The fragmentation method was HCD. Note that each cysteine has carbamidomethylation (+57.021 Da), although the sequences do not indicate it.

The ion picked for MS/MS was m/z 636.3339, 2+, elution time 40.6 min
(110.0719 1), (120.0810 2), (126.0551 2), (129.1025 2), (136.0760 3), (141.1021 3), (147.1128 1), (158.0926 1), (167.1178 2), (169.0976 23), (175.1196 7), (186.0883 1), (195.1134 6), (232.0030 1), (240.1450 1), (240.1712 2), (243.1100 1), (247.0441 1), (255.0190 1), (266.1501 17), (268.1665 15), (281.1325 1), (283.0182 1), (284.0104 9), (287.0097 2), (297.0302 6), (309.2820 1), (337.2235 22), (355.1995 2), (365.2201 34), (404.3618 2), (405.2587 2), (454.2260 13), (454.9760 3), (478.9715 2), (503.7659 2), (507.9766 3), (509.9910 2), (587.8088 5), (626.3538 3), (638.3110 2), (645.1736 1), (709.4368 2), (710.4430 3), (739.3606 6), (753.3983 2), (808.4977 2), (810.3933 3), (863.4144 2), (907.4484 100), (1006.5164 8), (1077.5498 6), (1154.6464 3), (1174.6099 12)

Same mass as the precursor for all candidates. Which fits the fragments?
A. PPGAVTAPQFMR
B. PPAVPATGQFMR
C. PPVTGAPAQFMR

(B)
Matched b and y ions: 5 for A, 14 for B and 5 for C.

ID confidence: 99%
Assignments: 175.12 -> y1; 638.31 -> y5; 739.36 -> y6; 810.39 -> y7; 907.45 -> y8; 454.23 -> y8^2; 1006.52 -> y9; 503.77 -> y9^2; 1077.55 -> y10; 1174.61 -> y11; 587.81 -> y11^2; 195.11 -> b2; 266.15 -> b3; 365.22 -> b4; 158.09 -> y1-NH3; 167.12 -> a2; 337.22 -> a4; 141.10 -> internal PA-CO; 169.10 -> internal PA; 186.09 -> internal GQ; 268.17 -> internal PAV; 120.08 -> Imm-F